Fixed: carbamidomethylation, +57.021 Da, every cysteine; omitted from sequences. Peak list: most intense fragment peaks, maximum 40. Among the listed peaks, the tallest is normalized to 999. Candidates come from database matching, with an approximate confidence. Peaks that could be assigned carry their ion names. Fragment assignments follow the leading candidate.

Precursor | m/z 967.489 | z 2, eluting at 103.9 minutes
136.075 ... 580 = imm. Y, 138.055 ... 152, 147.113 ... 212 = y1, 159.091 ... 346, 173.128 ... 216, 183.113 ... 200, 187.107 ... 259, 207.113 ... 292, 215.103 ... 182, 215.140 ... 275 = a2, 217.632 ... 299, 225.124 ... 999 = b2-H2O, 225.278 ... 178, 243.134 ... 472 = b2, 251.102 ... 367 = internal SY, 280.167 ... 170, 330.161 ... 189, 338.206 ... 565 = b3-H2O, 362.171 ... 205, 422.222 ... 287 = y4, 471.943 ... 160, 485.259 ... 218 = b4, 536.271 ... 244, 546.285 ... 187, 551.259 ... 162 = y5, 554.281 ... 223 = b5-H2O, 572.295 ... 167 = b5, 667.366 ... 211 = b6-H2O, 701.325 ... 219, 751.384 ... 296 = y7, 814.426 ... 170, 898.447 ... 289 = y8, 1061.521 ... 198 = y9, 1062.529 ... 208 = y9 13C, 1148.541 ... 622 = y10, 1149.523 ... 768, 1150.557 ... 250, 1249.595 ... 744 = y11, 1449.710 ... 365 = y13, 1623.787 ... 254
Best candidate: (+42.01)-LSLESLTSYFSIESSTK
ID confidence: 85%
Other possibilities: something unlisted 15%
Modified residues: acetylation on the N-terminus; Calculated monoisotopic mass: 1932.9568 Da; Explained intensity: 60%; Protein: Apolipoprotein B-100 (APOB, P04114); Position in protein: 3481-3497; Order not shown by the fragments: L1-S2, L3-E4, S11-I12, S14-T16

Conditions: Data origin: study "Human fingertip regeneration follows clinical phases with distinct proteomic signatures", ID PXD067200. The sample was taken from Homo sapiens. Wound fluid proteins separated by gel; gel regions excised, reduced, alkylated, in-gel trypsin digested; retention time peptide standards spiked; nano-LC with trap column, 90 min gradient; Q Exactive HF data-dependent acquisition, label-free. Conditions of this sample: material: wound fluid; clinical group: fingertip amputation wound; treatment: silicone finger cap. Protease for the digest: trypsin. Recorded on Q Exactive HF.